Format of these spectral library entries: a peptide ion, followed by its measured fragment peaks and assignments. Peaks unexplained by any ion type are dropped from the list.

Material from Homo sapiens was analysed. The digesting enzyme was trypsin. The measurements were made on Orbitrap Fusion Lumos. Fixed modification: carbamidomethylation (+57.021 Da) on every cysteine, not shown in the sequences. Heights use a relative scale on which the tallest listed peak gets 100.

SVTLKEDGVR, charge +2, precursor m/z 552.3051
159.112	89	a2
173.128	34	VT-CO internal
175.118	45	y1
187.107	43	b2
187.144	20	TL-CO internal
201.123	45	VT internal
215.139	18	TL internal
270.143	29	b3-H2O
288.156	42	b3
331.209	46	y3
352.189	20	y6^2
446.232	15	y4
459.256	63	y8^2
508.788	14	y9^2
543.298	20	precursor-H2O^2
575.279	63	y5
703.372	100	y6
816.456	55	y7
917.504	95	y8
Confidence in the match: very high

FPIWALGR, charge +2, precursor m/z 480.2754
120.080	25	imm. F
159.091	4	imm. W
175.118	7	y1
183.149	35	PI-CO internal
211.143	15	PI internal
217.133	21	a2
232.140	3	y2
245.128	22	b2
345.226	6	y3
358.213	6	b3
397.224	3	PIW internal
406.744	14	y7^2
416.262	25	y4
602.340	100	y5
715.425	50	y6
812.477	16	y7
Confidence in the match: very high